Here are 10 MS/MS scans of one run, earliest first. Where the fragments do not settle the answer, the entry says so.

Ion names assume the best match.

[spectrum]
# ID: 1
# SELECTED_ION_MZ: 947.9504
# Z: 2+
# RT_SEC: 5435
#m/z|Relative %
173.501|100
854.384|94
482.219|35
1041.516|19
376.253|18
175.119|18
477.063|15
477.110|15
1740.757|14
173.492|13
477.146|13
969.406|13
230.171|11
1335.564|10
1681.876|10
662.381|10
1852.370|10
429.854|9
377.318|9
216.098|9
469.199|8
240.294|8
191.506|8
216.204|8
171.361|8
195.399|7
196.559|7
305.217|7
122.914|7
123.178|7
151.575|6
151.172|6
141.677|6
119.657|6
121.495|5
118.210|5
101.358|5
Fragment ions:
m/z 854.384: y7+
m/z 482.219: y3+
m/z 1041.516: b7+
m/z 376.253: b1+
m/z 175.119: y1+
m/z 969.406: y8+
m/z 662.381: b4+
m/z 305.217: cleaved tag
Ranking:
#1 [TMTpro]-AGQTTYN[Deamidated]GVTDC[Carbamidomethyl]FR, probability 0.55

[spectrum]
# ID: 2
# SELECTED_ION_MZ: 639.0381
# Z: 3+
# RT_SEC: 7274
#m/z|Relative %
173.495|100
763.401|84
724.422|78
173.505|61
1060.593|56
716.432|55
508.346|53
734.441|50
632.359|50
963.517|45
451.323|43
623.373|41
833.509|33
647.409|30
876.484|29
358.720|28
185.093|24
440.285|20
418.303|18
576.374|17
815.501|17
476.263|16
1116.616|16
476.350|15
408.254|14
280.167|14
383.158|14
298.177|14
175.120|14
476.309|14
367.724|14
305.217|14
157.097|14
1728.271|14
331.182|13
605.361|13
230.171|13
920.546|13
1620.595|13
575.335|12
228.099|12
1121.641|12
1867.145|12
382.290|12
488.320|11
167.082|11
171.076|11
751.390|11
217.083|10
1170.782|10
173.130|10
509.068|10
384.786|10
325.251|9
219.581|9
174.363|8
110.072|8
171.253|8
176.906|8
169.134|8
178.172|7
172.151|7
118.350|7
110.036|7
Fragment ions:
m/z 724.422: y4+
m/z 716.432: b5-H2O+
m/z 508.346: y2+
m/z 734.441: b5+
m/z 451.323: y1+
m/z 623.373: y3+
m/z 833.509: b6+
m/z 647.409: b4+
m/z 418.303: b1+
m/z 576.374: b3+
m/z 815.501: b6-H2O+
m/z 305.217: cleaved tag
m/z 605.361: y3-H2O+
m/z 920.546: b7+
Ranking:
#1 [TMTpro]-LGTASVSGTITN[Deamidated]GK[TMTpro], probability 0.90
Modified residues: a TMTpro tag on the N-terminus, deamidation on N12 and a TMTpro tag on K14
Monoisotopic mass: 1914.0919 Da
Mass error: +0.3 ppm

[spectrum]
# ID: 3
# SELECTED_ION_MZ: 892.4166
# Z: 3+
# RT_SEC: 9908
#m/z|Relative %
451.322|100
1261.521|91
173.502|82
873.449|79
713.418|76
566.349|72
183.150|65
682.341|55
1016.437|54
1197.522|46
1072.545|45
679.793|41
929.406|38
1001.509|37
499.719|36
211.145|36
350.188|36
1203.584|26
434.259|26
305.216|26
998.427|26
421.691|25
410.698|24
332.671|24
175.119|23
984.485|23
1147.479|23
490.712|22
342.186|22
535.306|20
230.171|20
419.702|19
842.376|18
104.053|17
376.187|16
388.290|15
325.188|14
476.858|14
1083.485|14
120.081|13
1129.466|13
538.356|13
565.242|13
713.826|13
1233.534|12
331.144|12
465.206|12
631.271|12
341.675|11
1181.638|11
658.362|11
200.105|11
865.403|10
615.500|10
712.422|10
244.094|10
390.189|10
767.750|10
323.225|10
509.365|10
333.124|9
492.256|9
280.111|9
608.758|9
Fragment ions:
m/z 451.322: y1+
m/z 1261.521: b8+
m/z 873.449: y4+
m/z 713.418: y3+
m/z 566.349: y2+
m/z 183.150: internal-PI-CO
m/z 682.341: b3+
m/z 1016.437: b6+
m/z 1197.522: b8-CH4SO+
m/z 1072.545: y6+
m/z 929.406: b5+
m/z 1001.509: y5+
m/z 211.145: internal-PI
m/z 1203.584: y7+
m/z 434.259: b1+
m/z 305.216: cleaved tag
m/z 998.427: b6-H2O+
m/z 984.485: y5-NH3+
m/z 1147.479: b7+
m/z 342.186: internal-PIM
m/z 535.306: b2+
m/z 842.376: b4+
m/z 104.053: imm(M)
m/z 325.188: internal-NPI
m/z 1083.485: b7-CH4SO+
m/z 120.081: imm(F)
m/z 1129.466: b7-H2O+
m/z 1233.534: a8+
m/z 331.144: internal-MAQ
m/z 200.105: internal-AQ
m/z 865.403: b5-CH4SO+
m/z 333.124: internal-SMN
m/z 492.256: y5-H2O++
Ranking:
#1 [TMTpro]-ETM[Oxidation]C[Carbamidomethyl]SSMNPIMAQC[Carbamidomethyl]FDK[TMTpro] picked at isotope +1, probability 0.99
Modified residues: a TMTpro tag on the N-terminus, oxidation on M3, carbamidomethylation on C4, carbamidomethylation on C14 and a TMTpro tag on K17
Monoisotopic mass: 2673.2226 Da

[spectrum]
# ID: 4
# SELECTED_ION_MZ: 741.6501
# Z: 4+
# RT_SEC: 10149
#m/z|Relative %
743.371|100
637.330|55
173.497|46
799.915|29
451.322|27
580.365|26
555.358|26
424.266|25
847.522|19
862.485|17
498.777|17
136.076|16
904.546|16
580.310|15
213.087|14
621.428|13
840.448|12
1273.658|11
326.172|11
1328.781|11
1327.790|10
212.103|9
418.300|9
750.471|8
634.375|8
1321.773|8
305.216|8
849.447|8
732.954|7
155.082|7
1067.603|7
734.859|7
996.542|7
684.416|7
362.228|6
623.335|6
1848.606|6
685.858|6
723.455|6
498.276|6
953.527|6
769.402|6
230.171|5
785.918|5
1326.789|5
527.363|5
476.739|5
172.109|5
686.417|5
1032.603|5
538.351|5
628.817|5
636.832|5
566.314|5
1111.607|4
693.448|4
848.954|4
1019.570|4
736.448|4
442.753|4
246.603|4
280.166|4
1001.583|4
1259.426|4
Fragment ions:
m/z 743.371: b11++
m/z 637.330: b9++
m/z 799.915: b12++
m/z 451.322: y1+
m/z 580.365: y2+
m/z 555.358: b2+
m/z 424.266: y5++
m/z 847.522: y5+
m/z 498.777: b7++
m/z 136.076: imm(Y)
m/z 904.546: y6+
m/z 580.310: b8++
m/z 213.087: internal-PD
m/z 840.448: b13-H2O++
m/z 1273.658: b9+
m/z 326.172: internal-PDL
m/z 212.103: internal-NP
m/z 418.300: b1+
m/z 750.471: y4+
m/z 305.216: cleaved tag
m/z 849.447: b13++
m/z 155.082: internal-GP
m/z 1067.603: y7+
m/z 734.859: b11-NH3++
m/z 996.542: b7+
m/z 362.228: b4++
m/z 685.858: b10++
m/z 723.455: b4+
m/z 527.363: a2+
m/z 628.817: b9-NH3++
m/z 693.448: y3+
Ranking:
#1 [TMTpro]-IHPATGDYNPDLVQAYGPGLEK[TMTpro], probability 0.99
Modified residues: a TMTpro tag on the N-terminus and a TMTpro tag on K22
Monoisotopic mass: 2962.5686 Da
Mass error: +0.9 ppm
Peptide ends: one end was not made by the enzyme

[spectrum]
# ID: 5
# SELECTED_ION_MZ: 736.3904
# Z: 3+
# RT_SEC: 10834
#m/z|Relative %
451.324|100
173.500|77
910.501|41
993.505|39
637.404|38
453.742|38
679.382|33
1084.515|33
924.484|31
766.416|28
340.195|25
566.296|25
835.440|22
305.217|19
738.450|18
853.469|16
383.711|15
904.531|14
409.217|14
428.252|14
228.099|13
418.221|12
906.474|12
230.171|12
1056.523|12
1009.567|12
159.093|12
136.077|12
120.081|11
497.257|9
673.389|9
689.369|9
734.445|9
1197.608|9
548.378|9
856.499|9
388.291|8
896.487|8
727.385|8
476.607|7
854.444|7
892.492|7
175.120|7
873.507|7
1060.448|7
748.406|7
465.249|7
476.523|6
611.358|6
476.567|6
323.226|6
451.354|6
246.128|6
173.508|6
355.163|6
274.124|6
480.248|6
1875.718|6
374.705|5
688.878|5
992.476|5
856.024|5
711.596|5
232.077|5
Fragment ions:
m/z 451.324: y1+
m/z 910.501: y5+
m/z 637.404: y2+
m/z 679.382: b3+
m/z 1084.515: b7+
m/z 924.484: b6+
m/z 766.416: b4+
m/z 566.296: b2+
m/z 835.440: b5-H2O+
m/z 305.217: cleaved tag
m/z 738.450: y3+
m/z 906.474: b6-H2O+
m/z 1056.523: a7+
m/z 1009.567: y6+
m/z 159.093: imm(W)
m/z 1197.608: b8+
m/z 896.487: a6+
m/z 892.492: y5-H2O+
m/z 748.406: b4-H2O+
m/z 465.249: b1+
m/z 246.128: internal-C[Carbamidomethyl]L-CO
m/z 274.124: internal-C[Carbamidomethyl]L
m/z 232.077: internal-AC[Carbamidomethyl]
Ranking:
#1 [TMTpro]-C[Carbamidomethyl]TLSSAC[Carbamidomethyl]LVGDTWK[TMTpro] picked at isotope +1, probability 0.99
Modified residues: a TMTpro tag on the N-terminus, carbamidomethylation on C1, carbamidomethylation on C7 and a TMTpro tag on K14
Monoisotopic mass: 2205.1419 Da

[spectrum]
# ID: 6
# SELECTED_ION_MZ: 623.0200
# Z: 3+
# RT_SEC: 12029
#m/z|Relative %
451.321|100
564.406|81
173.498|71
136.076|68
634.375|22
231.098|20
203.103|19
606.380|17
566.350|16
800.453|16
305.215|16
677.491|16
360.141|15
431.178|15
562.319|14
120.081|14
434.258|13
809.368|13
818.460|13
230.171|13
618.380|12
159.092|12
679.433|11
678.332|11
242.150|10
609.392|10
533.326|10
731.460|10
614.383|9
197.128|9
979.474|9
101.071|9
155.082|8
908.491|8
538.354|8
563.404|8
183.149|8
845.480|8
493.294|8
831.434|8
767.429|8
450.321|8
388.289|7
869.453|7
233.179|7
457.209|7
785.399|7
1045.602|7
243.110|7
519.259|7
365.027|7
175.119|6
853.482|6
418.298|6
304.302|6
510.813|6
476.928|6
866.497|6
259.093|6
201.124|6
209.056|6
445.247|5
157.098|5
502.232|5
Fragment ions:
m/z 451.321: y1+
m/z 564.406: y2+
m/z 136.076: imm(Y)
m/z 231.098: b2+
m/z 203.103: a2+
m/z 305.215: cleaved tag
m/z 677.491: y3+
m/z 360.141: b3+
m/z 431.178: b4+
m/z 101.071: imm(Q)
m/z 785.399: b7+
m/z 519.259: internal-QLYN
Ranking:
#1 TEEALQLYNQIIK[TMTpro], probability 0.99
Modified residues: a TMTpro tag on K13
Monoisotopic mass: 1866.0423 Da
Mass error: -2.2 ppm

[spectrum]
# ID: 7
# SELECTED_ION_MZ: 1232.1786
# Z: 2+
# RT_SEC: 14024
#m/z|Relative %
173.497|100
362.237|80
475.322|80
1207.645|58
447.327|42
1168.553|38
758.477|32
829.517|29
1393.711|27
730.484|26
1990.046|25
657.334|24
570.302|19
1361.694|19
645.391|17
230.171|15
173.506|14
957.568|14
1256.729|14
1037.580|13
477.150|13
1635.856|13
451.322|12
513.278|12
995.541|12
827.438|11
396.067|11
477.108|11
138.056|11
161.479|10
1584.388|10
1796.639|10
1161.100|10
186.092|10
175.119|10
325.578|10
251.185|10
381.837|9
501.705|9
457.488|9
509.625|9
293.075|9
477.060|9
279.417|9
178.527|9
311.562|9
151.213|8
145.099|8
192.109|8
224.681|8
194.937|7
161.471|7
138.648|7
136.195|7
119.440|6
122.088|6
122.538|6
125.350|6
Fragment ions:
m/z 362.237: b1+
m/z 475.322: b2+
m/z 1207.645: y13+
m/z 447.327: a2+
m/z 758.477: b5+
m/z 829.517: b6+
m/z 1393.711: y15+
m/z 730.484: a5+
m/z 657.334: y7+
m/z 570.302: y6+
m/z 645.391: b4+
m/z 957.568: b8+
m/z 1256.729: b11+
m/z 1037.580: y11+
m/z 513.278: y5+
m/z 827.438: y9+
m/z 175.119: y1+
Ranking:
#1 [TMTpro]-GLP[Oxidation]GIAGALGEP[Oxidation]GPLGISGPP[Oxidation]GAR, probability 0.70

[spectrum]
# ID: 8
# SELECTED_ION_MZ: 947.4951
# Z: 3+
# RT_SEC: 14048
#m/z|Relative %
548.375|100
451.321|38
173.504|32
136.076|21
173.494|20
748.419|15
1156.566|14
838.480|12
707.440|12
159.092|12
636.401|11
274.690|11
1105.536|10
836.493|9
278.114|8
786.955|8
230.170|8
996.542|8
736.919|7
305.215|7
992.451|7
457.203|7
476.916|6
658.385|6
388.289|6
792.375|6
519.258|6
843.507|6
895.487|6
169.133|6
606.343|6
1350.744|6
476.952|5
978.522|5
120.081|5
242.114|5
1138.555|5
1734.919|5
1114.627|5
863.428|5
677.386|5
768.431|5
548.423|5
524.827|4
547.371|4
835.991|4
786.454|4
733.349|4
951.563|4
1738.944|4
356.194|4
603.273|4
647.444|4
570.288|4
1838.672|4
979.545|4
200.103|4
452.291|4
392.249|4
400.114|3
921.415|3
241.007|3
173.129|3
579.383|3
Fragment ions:
m/z 1105.536: b7+
m/z 305.215: cleaved tag
m/z 992.451: b6+
m/z 792.375: b4+
m/z 843.507: y7+
m/z 1350.744: y11+
m/z 921.415: b5+
Ranking:
#1 [TMTpro]-EDQDEALPSSIQELHLLVQNTR picked at isotope +1, probability 0.70

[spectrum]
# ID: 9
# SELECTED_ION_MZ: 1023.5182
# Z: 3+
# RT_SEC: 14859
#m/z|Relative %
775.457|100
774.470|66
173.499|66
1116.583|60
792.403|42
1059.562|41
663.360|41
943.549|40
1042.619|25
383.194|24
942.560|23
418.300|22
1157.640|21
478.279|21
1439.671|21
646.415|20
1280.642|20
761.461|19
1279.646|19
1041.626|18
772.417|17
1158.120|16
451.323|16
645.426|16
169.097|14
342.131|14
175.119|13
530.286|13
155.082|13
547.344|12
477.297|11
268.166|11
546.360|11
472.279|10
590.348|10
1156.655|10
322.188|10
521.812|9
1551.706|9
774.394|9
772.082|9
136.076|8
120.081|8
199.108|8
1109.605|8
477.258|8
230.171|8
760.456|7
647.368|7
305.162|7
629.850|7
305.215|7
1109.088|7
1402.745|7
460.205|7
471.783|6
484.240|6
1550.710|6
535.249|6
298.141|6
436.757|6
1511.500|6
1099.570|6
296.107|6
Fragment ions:
m/z 775.457: b4+
m/z 1116.583: y11+
m/z 792.403: y7+
m/z 1059.562: y10+
m/z 663.360: y6+
m/z 943.549: b6+
m/z 1042.619: b7+
m/z 383.194: internal-PAVD
m/z 418.300: b1+
m/z 1157.640: b8+
m/z 478.279: y4+
m/z 1439.671: y13+
m/z 646.415: b3+
m/z 1280.642: y12+ 13C
m/z 1279.646: y12+
m/z 169.097: internal-PA
m/z 175.119: y1+
m/z 530.286: y10++
m/z 155.082: internal-GP
m/z 547.344: b2+
m/z 268.166: internal-PAV
m/z 322.188: y2+
m/z 1551.706: y14-NH3+ 13C
m/z 774.394: y7-H2O+
m/z 136.076: imm(Y)
m/z 120.081: imm(F)
m/z 305.162: y2-NH3+
m/z 305.215: cleaved tag
m/z 1402.745: b11+
m/z 484.240: internal-PAVDT
m/z 1550.710: y14-NH3+
m/z 298.141: internal-EPA
Ranking:
#1 [TMTpro]-LQ[Deamidated]VEPAVDTSGVQC[Carbamidomethyl]YGPGIEGQGVFR, probability 0.90
Modified residues: a TMTpro tag on the N-terminus, deamidation on Q2 and carbamidomethylation on C14
Monoisotopic mass: 3067.5245 Da
Mass error: +2.7 ppm

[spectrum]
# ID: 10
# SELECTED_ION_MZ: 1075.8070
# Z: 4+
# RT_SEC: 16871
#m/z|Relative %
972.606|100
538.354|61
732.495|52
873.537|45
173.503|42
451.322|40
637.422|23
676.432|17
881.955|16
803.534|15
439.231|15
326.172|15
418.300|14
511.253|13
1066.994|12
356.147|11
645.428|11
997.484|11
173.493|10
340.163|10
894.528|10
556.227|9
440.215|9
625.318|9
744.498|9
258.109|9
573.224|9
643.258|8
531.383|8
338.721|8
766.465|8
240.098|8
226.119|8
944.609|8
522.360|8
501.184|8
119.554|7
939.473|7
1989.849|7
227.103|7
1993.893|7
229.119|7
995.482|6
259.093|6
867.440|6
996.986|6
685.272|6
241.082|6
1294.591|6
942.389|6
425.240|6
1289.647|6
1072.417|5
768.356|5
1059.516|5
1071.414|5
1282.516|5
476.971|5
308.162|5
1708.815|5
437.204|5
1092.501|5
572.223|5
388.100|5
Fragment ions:
m/z 972.606: b6+
m/z 538.354: y2+
m/z 873.537: b5+
m/z 451.322: y1+
m/z 637.422: y3+
m/z 439.231: internal-VPQN
m/z 326.172: internal-EVP
m/z 418.300: b1+
m/z 356.147: internal-EPE
m/z 645.428: b3+
m/z 340.163: internal-PQN
m/z 894.528: y5+
m/z 556.227: internal-PEEAE
m/z 625.318: internal-PVEVAE
m/z 744.498: b4+
m/z 258.109: internal-EQ
m/z 531.383: b2+
m/z 766.465: y4+
m/z 240.098: internal-EQ-H2O
m/z 226.119: internal-PQ
m/z 944.609: a6+
m/z 227.103: internal-EP
m/z 229.119: internal-VE
m/z 995.482: y15-NH3++
m/z 259.093: internal-EE
m/z 685.272: internal-PEEAEE
m/z 241.082: internal-EE-H2O
m/z 425.240: internal-VEVP
m/z 1059.516: y16-H2O++
m/z 308.162: internal-EVP-H2O
Ranking:
#1 [TMTpro]-LLNVEVPQNVGLEQEPVEVAEPEEAEEEQEVSK[TMTpro] picked at isotope +2, probability 0.70
#2 [TMTpro]-LLNVEVPQN[Deamidated]VGLEQEPVEVAEPEEAEEEQEVSK[TMTpro] picked at isotope +1, probability 0.15
A deamidated peptide is hard to tell from a heavier isotope of the unmodified one.

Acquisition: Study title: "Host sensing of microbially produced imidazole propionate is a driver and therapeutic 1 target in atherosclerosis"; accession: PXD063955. The sample derives from Mus musculus. For digestion, trypsin was used. Instrument: Orbitrap Fusion, HCD.